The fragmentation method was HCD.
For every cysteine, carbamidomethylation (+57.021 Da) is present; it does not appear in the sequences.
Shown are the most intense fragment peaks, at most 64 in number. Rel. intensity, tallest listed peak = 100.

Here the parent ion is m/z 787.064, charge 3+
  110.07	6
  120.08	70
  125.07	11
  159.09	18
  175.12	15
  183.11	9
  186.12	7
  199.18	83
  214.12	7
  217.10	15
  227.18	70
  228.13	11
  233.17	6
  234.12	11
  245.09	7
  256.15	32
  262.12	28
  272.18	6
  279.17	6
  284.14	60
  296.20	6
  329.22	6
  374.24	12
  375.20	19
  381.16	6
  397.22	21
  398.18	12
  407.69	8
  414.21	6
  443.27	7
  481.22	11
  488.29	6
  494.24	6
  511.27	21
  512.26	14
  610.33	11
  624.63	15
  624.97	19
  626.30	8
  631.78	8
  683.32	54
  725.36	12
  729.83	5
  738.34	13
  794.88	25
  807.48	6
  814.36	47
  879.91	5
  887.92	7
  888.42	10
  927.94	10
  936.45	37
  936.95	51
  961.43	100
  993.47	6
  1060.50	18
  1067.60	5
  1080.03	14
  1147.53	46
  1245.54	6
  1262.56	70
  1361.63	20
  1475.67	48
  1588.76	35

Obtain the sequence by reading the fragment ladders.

The precursor at m/z 787.064 with charge 3+ has a neutral mass of 2358.170 Da.

Take water plus a proton (19.018) as the start and read the y series from the C-terminus:
y1 175.12: +156.10 = R
y3 375.20: +200.08 = a gap (could be A + E, in either order)
y4 512.26: +137.06 = H
y5 626.30: +114.04 = N
y6 683.32: +57.02 = G
y7 814.36: +131.04 = M
y8 961.43: +147.07 = F
y9 1060.50: +99.07 = V
y10 1147.53: +87.03 = S
y11 1262.56: +115.03 = D
y12 1361.63: +99.07 = V
y13 1475.67: +114.04 = N
y14 1588.76: +113.09 = L/I
Remainder from the last y ion to MH+: 770.42 = a gap of unknown composition

The b series goes from the N-terminus, and its starting value is a proton (1.007):
b2 227.18: +226.17 = a mass that would fit L/I + L/I
b3 374.24: +147.06 = F
b4 488.29: +114.05 = N

The complement of y 1588.76 lies 283.13 from b 488.29: a gap (could be P + W, in either order)

Result: [226.17]FN[283.13]LNVDSVFMGNH[200.08]R, incomplete where a mass is shown. Read L as L or I.

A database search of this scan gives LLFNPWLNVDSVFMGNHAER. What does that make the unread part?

226.17: LL, 226.168 by calculation
283.13: PW, 283.132 by calculation
200.08: AE, 200.080 by calculation
Total: 2358.158 Da calculated, 2358.170 Da from the precursor.

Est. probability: 99%
Ions assigned:
- 110.07: immonium H
- 120.08: immonium F
- 159.09: immonium W
- 175.12: y1
- 186.12: internal NV-CO
- 199.18: a2
- 214.12: internal NV
- 227.18: b2
- 228.13: internal LN
- 234.12: internal FN-CO
- 256.15: internal PW-CO
- 262.12: internal FN
- 284.14: internal PW
- 374.24: b3
- 375.20: y3
- 397.22: internal PWL
- 398.18: internal NPW
- 407.69: y7^2
- 414.21: internal WLN
- 481.22: y8^2
- 488.29: b4
- 511.27: internal NPWL
- 512.26: y4
- 610.33: internal PWLNV
- 626.30: y5
- 631.78: y11^2
- 683.32: y6
- 725.36: internal PWLNVD
- 729.83: y13-NH3^2
- 738.34: y13^2
- 794.88: y14^2
- 814.36: y7
- 887.92: y15^2
- 888.42: y15^2 13C
- 927.94: y16-NH3^2
- 936.45: y16^2
- 936.95: y16^2 13C
- 961.43: y8
- 993.47: y17^2
- 1060.50: y9
- 1147.53: y10
- 1245.54: y11-NH3
- 1262.56: y11
- 1361.63: y12
- 1475.67: y13
- 1588.76: y14